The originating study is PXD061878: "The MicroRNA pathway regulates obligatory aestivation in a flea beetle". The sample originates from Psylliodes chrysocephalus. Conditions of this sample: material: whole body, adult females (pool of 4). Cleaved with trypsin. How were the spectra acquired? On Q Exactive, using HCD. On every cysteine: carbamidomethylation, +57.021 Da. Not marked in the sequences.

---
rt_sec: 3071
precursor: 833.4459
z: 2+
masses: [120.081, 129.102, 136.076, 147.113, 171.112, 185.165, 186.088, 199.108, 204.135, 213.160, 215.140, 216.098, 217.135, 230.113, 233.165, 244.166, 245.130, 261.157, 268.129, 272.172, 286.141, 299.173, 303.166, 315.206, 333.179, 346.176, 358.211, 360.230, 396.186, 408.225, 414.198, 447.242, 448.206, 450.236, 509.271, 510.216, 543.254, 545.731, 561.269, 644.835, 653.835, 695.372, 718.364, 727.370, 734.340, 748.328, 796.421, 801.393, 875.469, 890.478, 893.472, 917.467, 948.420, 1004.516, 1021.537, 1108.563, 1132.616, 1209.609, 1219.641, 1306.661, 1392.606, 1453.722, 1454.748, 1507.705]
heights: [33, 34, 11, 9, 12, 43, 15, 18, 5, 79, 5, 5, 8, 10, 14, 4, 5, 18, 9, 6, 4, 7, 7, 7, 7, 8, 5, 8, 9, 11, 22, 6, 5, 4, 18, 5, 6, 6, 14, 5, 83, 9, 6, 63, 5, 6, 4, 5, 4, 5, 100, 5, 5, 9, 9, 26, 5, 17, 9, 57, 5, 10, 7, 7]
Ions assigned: {"y1": 147.113, "y2": 204.135, "y3": 261.157, "y4": 408.225, "y5": 509.271, "y7": 695.372, "y8": 796.421, "y9": 893.472, "y9 2+": 447.242, "y10": 1021.537, "y11": 1108.563, "y12": 1209.609, "y13": 1306.661, "y13 2+": 653.835, "y14": 1453.722, "y14 2+": 727.370, "b2": 213.160, "b3": 360.230, "y1-H2O": 129.102, "y9-H2O": 875.469, "y13-H2O 2+": 644.835, "y14-H2O 2+": 718.364, "a2": 185.165, "int(PT-CO)": 171.112, "int(PT)": 199.108, "int(SQ)": 216.098, "int(FP-CO)": 217.135, "int(FP)": 245.130, "int(PTS-H2O)": 268.129, "int(PTS)": 286.141, "int(FPT)": 346.176, "int(PTSQ)": 414.198, "immonium F": 120.081}
Candidate sequences:
1. IVFPTSQPTSVTFGGK: 0.99
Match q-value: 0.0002; Organism: Psylliodes chrysocephalus; Neutral mass: 1664.877 Da; Order taken from the database: I1-V2, S10-V11